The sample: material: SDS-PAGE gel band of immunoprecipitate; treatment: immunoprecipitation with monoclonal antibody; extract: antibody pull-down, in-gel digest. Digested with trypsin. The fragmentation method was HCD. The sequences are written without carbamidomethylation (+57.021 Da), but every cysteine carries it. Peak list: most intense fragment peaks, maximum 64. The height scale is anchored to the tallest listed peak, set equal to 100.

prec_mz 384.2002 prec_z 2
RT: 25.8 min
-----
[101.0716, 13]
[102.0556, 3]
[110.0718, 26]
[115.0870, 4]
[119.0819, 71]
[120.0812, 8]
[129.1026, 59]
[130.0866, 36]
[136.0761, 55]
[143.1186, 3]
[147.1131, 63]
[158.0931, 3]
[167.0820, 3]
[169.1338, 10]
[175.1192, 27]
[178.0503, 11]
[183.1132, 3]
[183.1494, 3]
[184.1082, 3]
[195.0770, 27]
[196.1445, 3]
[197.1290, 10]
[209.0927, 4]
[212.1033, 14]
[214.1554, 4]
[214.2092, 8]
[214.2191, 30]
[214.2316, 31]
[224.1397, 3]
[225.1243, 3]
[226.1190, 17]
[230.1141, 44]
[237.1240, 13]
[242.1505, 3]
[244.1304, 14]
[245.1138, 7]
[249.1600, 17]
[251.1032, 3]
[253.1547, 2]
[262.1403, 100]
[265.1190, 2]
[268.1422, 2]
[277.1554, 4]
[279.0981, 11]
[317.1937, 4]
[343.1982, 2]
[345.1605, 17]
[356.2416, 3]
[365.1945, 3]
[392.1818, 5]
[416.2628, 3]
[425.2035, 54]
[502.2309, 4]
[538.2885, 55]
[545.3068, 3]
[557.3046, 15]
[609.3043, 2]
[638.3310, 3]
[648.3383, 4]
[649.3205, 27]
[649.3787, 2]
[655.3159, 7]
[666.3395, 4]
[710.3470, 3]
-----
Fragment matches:
129.1026: y1-H2O
130.0866: y1-NH3
136.0761: Imm-Y
147.1131: y1
212.1033: b3-H2O
230.1141: b3
242.1505: internal-AGL
244.1304: y2-H2O
245.1138: y2-NH3
249.1600: internal-LY-CO
251.1032: internal-YD-CO
262.1403: y2
277.1554: internal-LY
279.0981: internal-YD
343.1982: b4
392.1818: internal-LYD
425.2035: y3
538.2885: y4
648.3383: y6-H2O
649.3205: y6-NH3
Hits:
  TAGLYDK	very high
PTMs: none
Molecular formula: C34H54N8O12
Mass error: -0.4 ppm
Cleavages seen: 4 of 6
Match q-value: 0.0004
Protein's organism: Danio rerio
Observed mass: 766.386 Da
Order not shown by the fragments: T1-G3